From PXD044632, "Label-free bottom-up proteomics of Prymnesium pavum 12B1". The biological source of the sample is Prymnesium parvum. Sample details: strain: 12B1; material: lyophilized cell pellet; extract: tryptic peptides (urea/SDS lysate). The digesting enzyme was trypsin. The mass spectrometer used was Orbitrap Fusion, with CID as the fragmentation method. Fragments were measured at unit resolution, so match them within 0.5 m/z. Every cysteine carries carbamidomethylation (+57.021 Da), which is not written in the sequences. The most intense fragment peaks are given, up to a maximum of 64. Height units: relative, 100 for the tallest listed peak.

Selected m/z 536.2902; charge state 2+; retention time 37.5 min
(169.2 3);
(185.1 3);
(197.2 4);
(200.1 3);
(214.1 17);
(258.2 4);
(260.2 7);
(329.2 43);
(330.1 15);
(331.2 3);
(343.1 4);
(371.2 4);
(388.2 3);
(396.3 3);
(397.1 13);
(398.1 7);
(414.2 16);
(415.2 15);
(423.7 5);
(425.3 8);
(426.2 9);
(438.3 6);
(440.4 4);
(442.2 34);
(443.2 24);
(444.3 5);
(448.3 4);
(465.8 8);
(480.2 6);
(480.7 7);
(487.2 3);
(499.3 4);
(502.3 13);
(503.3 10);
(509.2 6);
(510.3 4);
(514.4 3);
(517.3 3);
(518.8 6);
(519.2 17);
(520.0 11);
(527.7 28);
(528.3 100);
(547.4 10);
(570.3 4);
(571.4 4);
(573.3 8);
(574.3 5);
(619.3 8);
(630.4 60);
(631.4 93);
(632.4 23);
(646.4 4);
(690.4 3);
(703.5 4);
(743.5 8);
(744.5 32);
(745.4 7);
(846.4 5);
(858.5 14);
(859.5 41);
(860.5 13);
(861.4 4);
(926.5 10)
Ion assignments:
mz,ion
260.2,y2+
388.2,y3+
502.3,y4+
573.3,y5+
630.4,y6+
743.5,y7+
858.5,y8+
214.1,b2+
329.2,b3+
442.2,b4+
499.3,b5+
570.3,b6+
371.2,y3-NH3+
197.2,b2-NH3+
425.3,b4-NH3+
414.2,a4+
528.3,prec-NH3++
What it could be: {"VNDIGANQLK": "99%"}
Modified residues: none | Explained intensity: 41% | Backbone bonds with an ion: 7 of 9 | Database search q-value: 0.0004